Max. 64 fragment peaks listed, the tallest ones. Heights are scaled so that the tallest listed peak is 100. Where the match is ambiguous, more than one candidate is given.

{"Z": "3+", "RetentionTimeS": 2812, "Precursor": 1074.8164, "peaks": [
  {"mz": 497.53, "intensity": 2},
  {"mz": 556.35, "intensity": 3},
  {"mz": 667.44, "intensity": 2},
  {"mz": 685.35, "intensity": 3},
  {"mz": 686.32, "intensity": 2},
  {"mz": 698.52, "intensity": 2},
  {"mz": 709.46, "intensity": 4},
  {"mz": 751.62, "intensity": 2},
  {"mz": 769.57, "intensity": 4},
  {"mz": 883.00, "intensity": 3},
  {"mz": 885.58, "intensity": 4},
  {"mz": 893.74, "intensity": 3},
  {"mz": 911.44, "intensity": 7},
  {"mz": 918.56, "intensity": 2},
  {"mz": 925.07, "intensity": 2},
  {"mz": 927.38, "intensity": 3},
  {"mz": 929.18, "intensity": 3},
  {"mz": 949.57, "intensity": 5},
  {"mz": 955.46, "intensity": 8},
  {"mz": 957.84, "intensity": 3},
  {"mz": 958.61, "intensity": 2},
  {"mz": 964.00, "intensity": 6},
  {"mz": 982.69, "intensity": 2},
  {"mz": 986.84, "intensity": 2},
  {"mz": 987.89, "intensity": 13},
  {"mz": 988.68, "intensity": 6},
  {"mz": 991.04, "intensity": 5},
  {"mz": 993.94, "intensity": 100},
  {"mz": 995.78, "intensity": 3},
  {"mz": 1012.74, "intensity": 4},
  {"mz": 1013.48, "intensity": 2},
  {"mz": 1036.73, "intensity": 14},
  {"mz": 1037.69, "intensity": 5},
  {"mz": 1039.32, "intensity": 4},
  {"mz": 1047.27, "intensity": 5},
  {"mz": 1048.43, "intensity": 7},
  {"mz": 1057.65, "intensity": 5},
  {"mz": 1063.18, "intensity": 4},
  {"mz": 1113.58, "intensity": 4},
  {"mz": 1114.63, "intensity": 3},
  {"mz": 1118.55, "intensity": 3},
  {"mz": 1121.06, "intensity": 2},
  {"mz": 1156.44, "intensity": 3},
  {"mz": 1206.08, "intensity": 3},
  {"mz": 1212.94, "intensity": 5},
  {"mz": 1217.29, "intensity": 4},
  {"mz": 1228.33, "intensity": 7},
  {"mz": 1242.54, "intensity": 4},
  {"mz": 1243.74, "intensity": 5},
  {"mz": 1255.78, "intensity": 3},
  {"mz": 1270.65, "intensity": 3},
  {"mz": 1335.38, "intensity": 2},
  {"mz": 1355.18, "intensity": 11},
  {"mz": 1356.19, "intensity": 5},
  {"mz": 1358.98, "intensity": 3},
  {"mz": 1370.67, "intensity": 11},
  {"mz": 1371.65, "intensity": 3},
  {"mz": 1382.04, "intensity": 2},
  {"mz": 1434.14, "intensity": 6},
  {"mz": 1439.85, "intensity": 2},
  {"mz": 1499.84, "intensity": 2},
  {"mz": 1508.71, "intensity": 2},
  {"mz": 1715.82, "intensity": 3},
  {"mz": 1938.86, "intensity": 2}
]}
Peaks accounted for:
- y6, 556.35
- y7 +E, 685.35
- y11, 1113.58
- y12 +E, 1242.54
- y13 +K, 1370.67
- y14 +E, 1499.84
- y17(2+) +ASK, 893.74
- y26(2+), 1355.18
- y28(3+) +LR, 993.94
- b6, 698.52
- b7 +A, 769.57
- b14, 1508.71
- b18(2+), 991.04
- y28-18(3+) or y28-17(3+), 987.89
- y11 13C, 1114.63
- y13 13C, 1371.65
Ranking:
1) EDLRPSAPQQEGEASKEKEEVAEEAQSGGD and a sodium ion in place of a proton (+21.982 Da), position not fixed by the fragments | fairly high, 90%
Source protein: Gamma-synuclein (SNCG, O76070)

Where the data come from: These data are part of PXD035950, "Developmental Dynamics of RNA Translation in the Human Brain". Organism of origin: Homo sapiens. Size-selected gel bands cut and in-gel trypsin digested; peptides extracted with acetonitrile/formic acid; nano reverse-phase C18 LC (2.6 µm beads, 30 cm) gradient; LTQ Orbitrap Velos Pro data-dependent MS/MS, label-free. Sample details: material: neurons. Protein digestion was performed with trypsin. Instrument = LTQ Orbitrap Velos; fragmentation = CID. Fragment m/z values are accurate only to about 0.5.